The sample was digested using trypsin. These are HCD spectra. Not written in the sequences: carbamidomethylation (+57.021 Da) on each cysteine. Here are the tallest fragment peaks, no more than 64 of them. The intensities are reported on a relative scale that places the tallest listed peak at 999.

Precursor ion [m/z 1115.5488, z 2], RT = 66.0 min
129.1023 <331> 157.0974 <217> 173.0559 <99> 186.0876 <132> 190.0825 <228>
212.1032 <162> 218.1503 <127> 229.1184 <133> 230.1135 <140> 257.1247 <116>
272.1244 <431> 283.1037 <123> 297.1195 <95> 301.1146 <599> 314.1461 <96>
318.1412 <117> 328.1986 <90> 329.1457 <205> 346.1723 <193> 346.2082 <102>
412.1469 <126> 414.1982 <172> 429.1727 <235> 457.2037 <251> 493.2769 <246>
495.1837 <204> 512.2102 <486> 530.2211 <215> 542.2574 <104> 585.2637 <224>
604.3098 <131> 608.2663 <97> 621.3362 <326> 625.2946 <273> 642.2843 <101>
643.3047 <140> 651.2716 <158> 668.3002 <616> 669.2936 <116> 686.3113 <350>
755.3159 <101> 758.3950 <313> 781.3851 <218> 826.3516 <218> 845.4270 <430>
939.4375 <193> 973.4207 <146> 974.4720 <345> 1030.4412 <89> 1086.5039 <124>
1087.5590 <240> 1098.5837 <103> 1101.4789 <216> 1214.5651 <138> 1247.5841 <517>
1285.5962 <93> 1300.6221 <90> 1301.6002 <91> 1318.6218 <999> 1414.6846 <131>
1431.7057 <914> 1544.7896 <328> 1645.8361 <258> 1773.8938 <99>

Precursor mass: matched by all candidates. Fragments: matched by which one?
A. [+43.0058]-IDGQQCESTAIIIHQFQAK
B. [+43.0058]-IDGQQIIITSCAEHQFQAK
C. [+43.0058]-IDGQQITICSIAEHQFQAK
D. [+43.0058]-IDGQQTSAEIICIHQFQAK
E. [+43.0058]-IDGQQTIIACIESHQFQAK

The peptide is [+43.0058]-IDGQQTIIACIESHQFQAK (E). Match counts for b and y ions: 12 for A, 12 for B, 14 for C, 16 for D and 20 for E.

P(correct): 99%
Assignments: a1 = 129.1023, b1 = 157.0974, int. DG = 173.0559, int. GQ = 186.0876, int. QT-H2O = 212.1032, y2 = 218.1503, int. QT = 230.1135, int. QQ = 257.1247, b2 = 272.1244, int. DGQ = 301.1146, int. GQQ = 314.1461, y3-H2O = 328.1986, b3 = 329.1457, y3 = 346.2082, int. DGQQ = 429.1727, b4 = 457.2037, y4 = 493.2769, b5 = 585.2637, y5-NH3 = 604.3098, y5 = 621.3362, b6-H2O = 668.3002, b6 = 686.3113, y6 = 758.3950, b7-H2O = 781.3851, y7 = 845.4270, y8 = 974.4720, y9 = 1087.5590, y10 = 1247.5841, y11-H2O = 1300.6221, y11-NH3 = 1301.6002, y11 = 1318.6218, y12-NH3 = 1414.6846, y12 = 1431.7057, y13 = 1544.7896, y14 = 1645.8361, y15 = 1773.8938